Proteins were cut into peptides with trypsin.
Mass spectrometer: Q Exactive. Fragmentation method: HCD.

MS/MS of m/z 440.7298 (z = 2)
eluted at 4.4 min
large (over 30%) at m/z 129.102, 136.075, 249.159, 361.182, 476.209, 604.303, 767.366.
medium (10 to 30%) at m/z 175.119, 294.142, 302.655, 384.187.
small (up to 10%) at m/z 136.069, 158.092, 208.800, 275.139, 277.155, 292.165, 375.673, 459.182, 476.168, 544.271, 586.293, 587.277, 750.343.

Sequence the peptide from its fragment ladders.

The precursor ion (m/z 440.7298, charge 2+) has a neutral mass of 879.445 Da.

y series (read from the C-terminus; start 19.018, water plus a proton):
y1 175.119: +156.101 = R
y ion 361.182: +186.063 = tentatively W, or A + D, or E + G, order unknown
y ion 476.209: +115.027 = D
y ion 604.303: +128.094 = K
y ion 767.366: +163.063 = Y
From the final y ion to the full peptide (MH+): 113.09 = L/I

Putting the steps together: LYKD[186.063]R. This is not a full sequence. Leu and Ile weigh the same, so both are written L.

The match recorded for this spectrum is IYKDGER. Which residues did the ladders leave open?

GE accounts for the 186.063 gap (calc. 186.064).
The whole peptide comes to 879.445 Da, against 879.445 measured.

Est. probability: 90%
Other candidates: LYKDGER (confidence 10%)
Annotated peaks (first sequence):
175.119 y1 +R
361.182 y3 +GE
476.209 y4 +D
604.303 y5 +K
302.655 y5^2
767.366 y6 +Y
384.187 y6^2
277.155 b2 +IY
158.092 y1-NH3
459.182 y4-NH3
586.293 y5-H2O
587.277 y5-NH3
294.142 y5-NH3^2
750.343 y6-NH3
375.673 y6-NH3^2
249.159 a2
292.165 int YK
136.075 immonium Y